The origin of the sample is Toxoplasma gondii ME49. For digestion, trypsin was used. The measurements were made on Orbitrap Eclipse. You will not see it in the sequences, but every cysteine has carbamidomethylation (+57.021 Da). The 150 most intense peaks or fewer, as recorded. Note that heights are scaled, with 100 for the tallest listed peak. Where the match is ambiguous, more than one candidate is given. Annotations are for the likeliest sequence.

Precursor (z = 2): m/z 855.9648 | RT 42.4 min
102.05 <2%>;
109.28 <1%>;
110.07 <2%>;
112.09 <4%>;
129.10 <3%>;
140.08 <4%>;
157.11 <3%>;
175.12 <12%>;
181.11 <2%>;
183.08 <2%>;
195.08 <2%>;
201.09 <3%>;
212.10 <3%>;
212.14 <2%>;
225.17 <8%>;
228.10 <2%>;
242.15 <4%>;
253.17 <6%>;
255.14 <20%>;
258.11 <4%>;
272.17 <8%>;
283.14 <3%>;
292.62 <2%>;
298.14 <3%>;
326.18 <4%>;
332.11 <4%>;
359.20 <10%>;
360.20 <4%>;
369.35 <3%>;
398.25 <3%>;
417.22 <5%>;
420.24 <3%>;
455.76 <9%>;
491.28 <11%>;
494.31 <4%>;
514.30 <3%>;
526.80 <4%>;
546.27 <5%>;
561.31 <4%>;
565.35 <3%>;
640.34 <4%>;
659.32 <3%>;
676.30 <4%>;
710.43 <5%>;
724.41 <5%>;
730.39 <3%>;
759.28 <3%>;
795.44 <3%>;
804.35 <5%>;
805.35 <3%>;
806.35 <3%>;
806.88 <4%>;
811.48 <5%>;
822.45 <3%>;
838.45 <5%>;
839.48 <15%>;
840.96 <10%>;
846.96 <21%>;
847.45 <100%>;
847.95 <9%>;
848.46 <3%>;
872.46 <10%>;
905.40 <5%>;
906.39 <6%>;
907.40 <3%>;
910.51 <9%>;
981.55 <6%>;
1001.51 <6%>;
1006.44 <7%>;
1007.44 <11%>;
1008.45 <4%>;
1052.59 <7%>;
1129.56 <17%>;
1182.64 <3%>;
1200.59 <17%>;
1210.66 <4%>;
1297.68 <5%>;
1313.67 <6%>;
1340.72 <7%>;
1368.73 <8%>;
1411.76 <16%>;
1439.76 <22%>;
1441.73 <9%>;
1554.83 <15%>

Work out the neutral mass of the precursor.
1709.915 Da [(m/z − 1.00728) × 2].

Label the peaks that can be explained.
102.05: immonium E | 112.09: immonium R-NH3 | 157.11: y1-H2O | 175.12: y1 | 183.08: int(AE-H2O) | 201.09: int(AE) | 242.15: int(LQ) | 253.17: b2-NH3 | 255.14: y2-NH3 | 258.11: int(GAE) | 272.17: y2 | 326.18: y3-NH3 | 398.25: b3 | 455.76: b9^2 | 491.28: b10^2 | 494.31: b4-NH3 | 526.80: b11^2 | 561.31: b12-H2O^2 | 565.35: b5-NH3 | 640.34: b14-H2O^2 | 710.43: b7 | 730.39: y8 | 811.48: a8 | 822.45: b8-NH3 | 839.48: b8 | 846.96: p-H2O^2 | 847.45: p-NH3^2 | 847.95: p-NH3^2 isotope | 848.46: p-NH3^2 2nd isotope | 872.46: y10 | 910.51: b9 | 981.55: b10 | 1001.51: y11 | 1052.59: b11 | 1129.56: y13 | 1200.59: y14 | 1210.66: b13 | 1297.68: b14 | 1313.67: y15 | 1340.72: a15 | 1368.73: b15 | 1411.76: a16 | 1439.76: b16 | 1441.73: y16 | 1554.83: y17

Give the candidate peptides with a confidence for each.
- RLQLAGAEAAASASAAPR, probability 99%